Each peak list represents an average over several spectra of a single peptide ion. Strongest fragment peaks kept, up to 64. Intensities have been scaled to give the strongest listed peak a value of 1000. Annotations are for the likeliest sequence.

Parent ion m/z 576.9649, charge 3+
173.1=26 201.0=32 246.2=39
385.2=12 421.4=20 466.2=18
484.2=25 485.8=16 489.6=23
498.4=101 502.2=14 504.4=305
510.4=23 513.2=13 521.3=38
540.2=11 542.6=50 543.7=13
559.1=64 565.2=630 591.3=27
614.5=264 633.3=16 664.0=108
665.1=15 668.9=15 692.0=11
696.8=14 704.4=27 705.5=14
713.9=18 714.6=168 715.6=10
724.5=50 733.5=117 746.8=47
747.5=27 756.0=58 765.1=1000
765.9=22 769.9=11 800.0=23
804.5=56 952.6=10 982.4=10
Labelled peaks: 173.1 = a2, 201.0 = b2, 246.2 = y2, 421.4 = y7²⁺, 484.2 = b5-H2O, 504.4 = y4 or b9-H2O²⁺, 510.4 = y13³⁺, 521.3 = y9²⁺, 591.3 = y5, 614.5 = y10²⁺, 664.0 = y11²⁺, 704.4 = y6, 705.5 = y6 isotope, 714.6 = y12²⁺, 733.5 = b13-H2O²⁺, 756.0 = y13-H2O²⁺, 765.1 = y13²⁺
Proposed peptide: SLTTVWAEHLSEEVK
Estimated probability: 0.99
Competing matches: none
Modified residues: none; Explained intensity: 63%; Bond coverage: 9 of 14; Residues the ladder does not order: S1-L2, A7-E8, S11-E13, V14-K15

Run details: Biological source: Schizosaccharomyces pombe. The fragments were produced by CID. Expect fragment mass errors of up to 0.5 m/z.